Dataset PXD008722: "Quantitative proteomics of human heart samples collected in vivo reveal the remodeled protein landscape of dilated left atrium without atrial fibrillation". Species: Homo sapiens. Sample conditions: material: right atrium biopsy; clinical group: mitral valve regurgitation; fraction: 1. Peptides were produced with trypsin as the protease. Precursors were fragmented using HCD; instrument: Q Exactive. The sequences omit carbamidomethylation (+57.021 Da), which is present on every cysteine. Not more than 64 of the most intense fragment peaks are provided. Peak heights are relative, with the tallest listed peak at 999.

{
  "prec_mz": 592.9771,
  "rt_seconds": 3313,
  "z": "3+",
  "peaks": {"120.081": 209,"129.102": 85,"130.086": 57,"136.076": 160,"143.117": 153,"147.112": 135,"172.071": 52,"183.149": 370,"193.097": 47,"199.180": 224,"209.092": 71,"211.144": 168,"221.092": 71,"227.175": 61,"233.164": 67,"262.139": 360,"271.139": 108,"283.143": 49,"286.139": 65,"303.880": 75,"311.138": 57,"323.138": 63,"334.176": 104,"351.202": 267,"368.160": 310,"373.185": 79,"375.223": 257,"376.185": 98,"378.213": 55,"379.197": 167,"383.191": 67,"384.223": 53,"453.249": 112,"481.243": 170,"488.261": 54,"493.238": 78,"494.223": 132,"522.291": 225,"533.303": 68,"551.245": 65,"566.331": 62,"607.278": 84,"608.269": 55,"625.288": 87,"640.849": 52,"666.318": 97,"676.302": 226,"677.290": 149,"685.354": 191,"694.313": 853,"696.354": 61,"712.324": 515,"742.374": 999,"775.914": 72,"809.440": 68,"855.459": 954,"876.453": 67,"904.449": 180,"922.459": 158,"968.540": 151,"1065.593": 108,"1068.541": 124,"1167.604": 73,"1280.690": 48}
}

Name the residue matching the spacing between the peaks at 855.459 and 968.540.
The separation is 113.081, consistent with leucine or isoleucine (L/I) at residue mass 113.084.

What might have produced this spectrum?
QPAVDGGSPILGYFIDK, confident

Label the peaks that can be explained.
imm(F) 120.081
y1-18 129.102
y1-17 130.086
imm(Y) 136.076
y1 147.112
int PI-28 183.149
int GY-28 193.097
b2-17 209.092
int PI 211.144
int GY 221.092
y2 262.139
int YF-28 283.143
int AVD 286.139
int YF 311.138
y5-18^2 334.176
int GYF 368.160
y3 375.223
int FID 376.185
b4-18 378.213
b4-17 379.197
int PAVD 383.191
int LGYF 481.243
b5-18 493.238
b5-17 494.223
y4 522.291
y9^2 533.303
b6-17 551.245
b7-18 607.278
b7-17 608.269
b7 625.288
y5 685.354
b8-18 694.313
b8 712.324
y6 742.374
y7 855.459
b10-18 904.449
b10 922.459
y8 968.540
y9 1065.593
Likely co-fragmented peptide: LLGNVLVCVLAHHFGK (3+, m/z 593.00): b2 227.175, y3 351.202, y4 488.261, y6 696.354, y7 809.440, y9 1068.541, y10 1167.604, y11 1280.690